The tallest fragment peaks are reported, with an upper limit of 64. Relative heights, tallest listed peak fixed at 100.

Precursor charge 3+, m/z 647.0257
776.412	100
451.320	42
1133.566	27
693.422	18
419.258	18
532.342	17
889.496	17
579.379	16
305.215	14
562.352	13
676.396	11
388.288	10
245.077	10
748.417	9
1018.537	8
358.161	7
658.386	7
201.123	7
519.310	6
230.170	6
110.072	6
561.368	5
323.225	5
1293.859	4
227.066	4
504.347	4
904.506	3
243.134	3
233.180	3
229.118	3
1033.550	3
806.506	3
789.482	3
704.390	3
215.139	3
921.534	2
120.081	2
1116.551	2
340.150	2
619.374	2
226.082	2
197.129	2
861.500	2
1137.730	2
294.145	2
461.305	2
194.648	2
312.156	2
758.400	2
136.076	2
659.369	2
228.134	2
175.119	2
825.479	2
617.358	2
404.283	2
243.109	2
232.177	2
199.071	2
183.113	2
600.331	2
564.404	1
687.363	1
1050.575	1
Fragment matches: 776.412 is b4, 451.320 is y1, 1133.566 is b7, 693.422 is y3, 419.258 is b1, 532.342 is b2, 889.496 is b5, 579.379 is y2, 305.215 is cleaved tag, 562.352 is y2-NH3, 676.396 is y3-NH3, 245.077 is internal N[+0.9840]E, 748.417 is a4, 1018.537 is b6, 358.161 is internal IN[+0.9840]E, 201.123 is internal IN[+0.9840]-CO, 561.368 is y2-H2O, 227.066 is internal N[+0.9840]E-H2O, 504.347 is a2, 904.506 is y5-NH3, 243.134 is internal EI, 229.118 is internal IN[+0.9840], 1033.550 is y6-NH3, 806.506 is y4, 789.482 is y4-NH3, 215.139 is internal EI-CO, 921.534 is y5, 340.150 is internal IN[+0.9840]E-H2O, 619.374 is a3, 861.500 is a5, 758.400 is b4-H2O, 228.134 is internal LN, 243.109 is internal NQ, 1050.575 is y6
Interpretation: [+304.2071]-NIN[+0.9840]EIEDLNQK[+304.2071], 95%
Modified residues: a TMTpro tag on the N-terminus, deamidation on N3 and a TMTpro tag on K11 | Chemical formula: C71[13C]14H141N17[15N]4O29 | Intensity explained: 81% | Source protein: Troponin I, cardiac muscle (TNNI3, A0A9F2WJI2) | Organism: Python bivittatus | Measured neutral mass: 1938.055 Da | Residues the ladder does not order: N3-E4

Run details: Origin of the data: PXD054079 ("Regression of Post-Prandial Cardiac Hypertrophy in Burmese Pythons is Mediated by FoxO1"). The biological source of the sample is Python bivittatus. The sample: material: heart ventricle tissue; mixed: pooled feeding timepoints (TMT multiplex). Proteins were digested with trypsin. Which instrument? Q Exactive HF-X. Fragment peaks have been charge-reduced to 1+ wherever their charge could be determined.